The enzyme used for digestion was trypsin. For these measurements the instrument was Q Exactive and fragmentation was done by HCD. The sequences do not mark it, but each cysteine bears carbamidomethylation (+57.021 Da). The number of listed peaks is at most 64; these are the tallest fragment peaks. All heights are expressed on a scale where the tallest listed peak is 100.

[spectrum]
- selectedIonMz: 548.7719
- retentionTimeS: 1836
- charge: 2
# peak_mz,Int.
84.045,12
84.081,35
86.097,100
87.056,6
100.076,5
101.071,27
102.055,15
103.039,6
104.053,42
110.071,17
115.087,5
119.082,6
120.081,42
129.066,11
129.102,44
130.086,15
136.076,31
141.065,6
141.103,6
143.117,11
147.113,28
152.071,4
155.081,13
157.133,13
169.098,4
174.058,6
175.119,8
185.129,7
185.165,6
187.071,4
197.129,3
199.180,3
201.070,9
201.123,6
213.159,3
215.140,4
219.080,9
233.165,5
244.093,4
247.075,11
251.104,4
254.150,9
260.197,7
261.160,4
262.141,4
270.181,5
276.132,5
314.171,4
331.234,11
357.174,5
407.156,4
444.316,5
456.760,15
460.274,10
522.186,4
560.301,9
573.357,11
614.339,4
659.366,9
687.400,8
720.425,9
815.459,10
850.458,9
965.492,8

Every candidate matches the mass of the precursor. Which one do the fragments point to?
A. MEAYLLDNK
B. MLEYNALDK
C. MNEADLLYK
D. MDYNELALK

D - MDYNELALK.

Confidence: 99%
Fragment annotation:
- 147.113: y1
- 260.197: y2
- 331.234: y3
- 444.316: y4
- 573.357: y5
- 687.400: y6
- 850.458: y7
- 965.492: y8
- 247.075: b2
- 129.102: y1-H2O
- 130.086: y1-NH3
- 219.080: a2
- 314.171: int ELA
- 357.174: int NEL
- 407.156: int YNE
- 84.045: imm(E-H2O)
- 84.081: imm(K-NH3)
- 86.097: imm(L/I)
- 87.056: imm(N)
- 102.055: imm(E)
- 104.053: imm(M)
- 136.076: imm(Y)